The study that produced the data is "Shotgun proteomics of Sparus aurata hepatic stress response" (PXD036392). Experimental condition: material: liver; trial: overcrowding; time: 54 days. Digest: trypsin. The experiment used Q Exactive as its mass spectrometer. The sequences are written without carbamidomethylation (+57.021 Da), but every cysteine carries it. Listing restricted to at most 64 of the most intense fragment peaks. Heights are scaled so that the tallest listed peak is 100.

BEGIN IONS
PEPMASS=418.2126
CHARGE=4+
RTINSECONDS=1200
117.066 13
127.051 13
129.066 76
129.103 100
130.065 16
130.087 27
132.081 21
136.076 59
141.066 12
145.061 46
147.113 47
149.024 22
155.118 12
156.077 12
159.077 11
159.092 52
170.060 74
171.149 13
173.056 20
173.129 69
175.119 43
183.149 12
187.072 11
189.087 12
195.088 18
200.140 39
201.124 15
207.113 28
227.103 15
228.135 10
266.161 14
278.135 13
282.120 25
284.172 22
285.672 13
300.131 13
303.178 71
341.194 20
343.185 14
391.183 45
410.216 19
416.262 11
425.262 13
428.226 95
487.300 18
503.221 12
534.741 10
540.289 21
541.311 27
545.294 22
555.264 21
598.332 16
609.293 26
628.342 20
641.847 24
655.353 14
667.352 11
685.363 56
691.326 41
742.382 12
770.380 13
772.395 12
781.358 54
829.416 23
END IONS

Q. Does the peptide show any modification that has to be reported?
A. Modifications to report: none.

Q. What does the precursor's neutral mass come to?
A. (m/z − 1.00728) × 4 = 1668.821 Da.

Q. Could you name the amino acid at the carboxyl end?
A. Lysine (K)

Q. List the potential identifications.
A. GADGSSRPLGSGSISGHK, probability 0.99

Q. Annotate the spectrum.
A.
ion	m/z
b2	129.066
y1-H2O	129.103
y1-NH3	130.087
y1	147.113
y2-H2O	266.161
SGH internal	282.120
y2	284.172
y3	341.194
y7²⁺	343.185
y4-H2O	410.216
y4	428.226
y5	541.311
y12²⁺	598.332
y6	628.342
y13²⁺	641.847
y7-H2O	667.352
y7	685.363
y8	772.395
y9	829.416

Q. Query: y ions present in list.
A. y1, y2, y3, y4, y5, y6, y7, y8, y9, y12 and y13.

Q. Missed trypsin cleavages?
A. Missed cleavages: none.

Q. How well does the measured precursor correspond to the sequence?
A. The mass error is +2.0 ppm, as the calculated m/z is 418.2118.